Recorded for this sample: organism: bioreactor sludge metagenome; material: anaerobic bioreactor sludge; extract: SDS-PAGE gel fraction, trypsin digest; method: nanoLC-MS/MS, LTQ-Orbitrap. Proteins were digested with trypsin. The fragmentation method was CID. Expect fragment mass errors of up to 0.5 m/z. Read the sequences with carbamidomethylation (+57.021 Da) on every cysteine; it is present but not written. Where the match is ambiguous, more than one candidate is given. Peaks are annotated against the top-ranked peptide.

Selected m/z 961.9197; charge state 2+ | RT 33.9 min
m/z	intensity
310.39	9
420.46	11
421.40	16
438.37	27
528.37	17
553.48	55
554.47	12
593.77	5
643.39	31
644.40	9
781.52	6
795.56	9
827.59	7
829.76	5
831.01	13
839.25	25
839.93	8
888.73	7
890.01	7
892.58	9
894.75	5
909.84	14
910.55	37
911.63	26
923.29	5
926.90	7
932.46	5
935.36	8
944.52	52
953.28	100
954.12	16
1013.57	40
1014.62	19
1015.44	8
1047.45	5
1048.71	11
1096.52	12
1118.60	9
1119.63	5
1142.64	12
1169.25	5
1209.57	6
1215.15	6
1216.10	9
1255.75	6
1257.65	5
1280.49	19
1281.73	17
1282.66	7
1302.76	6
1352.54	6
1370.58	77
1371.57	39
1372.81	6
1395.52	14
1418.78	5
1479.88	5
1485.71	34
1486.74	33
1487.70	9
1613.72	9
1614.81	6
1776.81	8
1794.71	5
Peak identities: parent-18(2+) = 953.28, b13 = 1370.58, y4 = 553.48, b10 = 1013.57, b13 isotope = 1371.57, y7 = 910.55, b14 = 1485.71, b14 isotope = 1486.74, b6 = 643.39, y3 = 438.37, y7 isotope = 911.63, y15(2+) = 839.25, b10 isotope = 1014.62, y11 = 1280.49, b5 = 528.37, y3-17 = 421.40, y12 = 1395.52, y9 = 1096.52, y4 isotope = 554.47, b11 = 1142.64, y3-18 = 420.46, y14(2+) = 795.56, b15 = 1613.72, y2 = 310.39, y7-18 = 892.58, b6 isotope = 644.40, b16 = 1776.81, b8 = 827.59, y6 = 781.52, y10 = 1209.57, b15 isotope = 1614.81, b12 = 1255.75, b13-18 = 1352.54
Potential peptides:
#1 VFSGDDALADEIDDQYK + a sodium ion in place of a proton (+21.982 Da) (site open)	90%
Neutral mass: 1921.825 Da